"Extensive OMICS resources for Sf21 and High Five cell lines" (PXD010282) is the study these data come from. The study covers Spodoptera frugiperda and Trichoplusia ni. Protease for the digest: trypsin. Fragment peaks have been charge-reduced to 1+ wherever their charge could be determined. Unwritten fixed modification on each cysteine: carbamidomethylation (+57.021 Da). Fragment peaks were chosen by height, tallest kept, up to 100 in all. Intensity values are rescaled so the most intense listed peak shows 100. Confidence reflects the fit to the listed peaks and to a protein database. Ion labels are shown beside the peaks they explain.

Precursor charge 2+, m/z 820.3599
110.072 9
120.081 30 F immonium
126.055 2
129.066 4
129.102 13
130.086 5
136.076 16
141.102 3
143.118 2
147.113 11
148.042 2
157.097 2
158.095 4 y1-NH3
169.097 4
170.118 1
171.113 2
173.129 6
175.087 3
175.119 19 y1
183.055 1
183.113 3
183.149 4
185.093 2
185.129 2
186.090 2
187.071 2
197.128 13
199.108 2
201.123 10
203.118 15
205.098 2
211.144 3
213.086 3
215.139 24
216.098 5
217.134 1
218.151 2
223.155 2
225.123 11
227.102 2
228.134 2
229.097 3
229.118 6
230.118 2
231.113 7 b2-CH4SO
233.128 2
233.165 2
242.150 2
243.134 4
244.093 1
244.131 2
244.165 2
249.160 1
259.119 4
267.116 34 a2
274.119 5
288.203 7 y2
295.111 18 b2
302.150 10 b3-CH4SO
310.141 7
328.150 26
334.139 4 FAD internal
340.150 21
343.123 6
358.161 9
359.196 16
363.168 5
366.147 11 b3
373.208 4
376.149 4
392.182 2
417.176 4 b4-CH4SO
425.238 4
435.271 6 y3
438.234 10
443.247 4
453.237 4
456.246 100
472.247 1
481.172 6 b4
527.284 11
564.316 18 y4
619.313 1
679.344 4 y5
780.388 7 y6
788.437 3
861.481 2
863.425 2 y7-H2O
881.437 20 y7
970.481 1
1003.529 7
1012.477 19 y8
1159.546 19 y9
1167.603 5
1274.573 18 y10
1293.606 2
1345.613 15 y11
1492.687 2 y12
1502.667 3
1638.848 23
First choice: M(ox)FADFMTTDEFIR, 0.99
Modifications: oxidation on M1
Formula: C73H106N16O23S2
Mass error: -0.3 ppm
Intensity explained: 36%
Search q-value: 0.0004
Stretches of unproven order: none